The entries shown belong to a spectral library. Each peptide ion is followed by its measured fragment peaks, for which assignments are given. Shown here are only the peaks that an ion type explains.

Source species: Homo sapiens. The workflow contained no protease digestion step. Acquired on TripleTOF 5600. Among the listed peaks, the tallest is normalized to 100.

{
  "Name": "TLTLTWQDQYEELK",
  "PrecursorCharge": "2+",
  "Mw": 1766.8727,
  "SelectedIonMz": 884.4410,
  "peak_mz": [1052.494,298.179,1339.622,1238.574,924.424,215.138,792.391,1035.470,791.378,1452.698,518.284,372.152,316.191,371.230,681.336,1434.692,698.374],
  "I": [100,100,99,95,95,75,45,42,40,40,38,36,35,35,32,30,24],
  "annotation": ["y8","b3-H2O","y10","y9","y7","b2","y6-NH3","y8-NH3","y6-H2O","y11","y4","int. QDQ","b3","y3-H2O","y5","y11-H2O","b6-H2O"]
}
Estimated confidence: 99%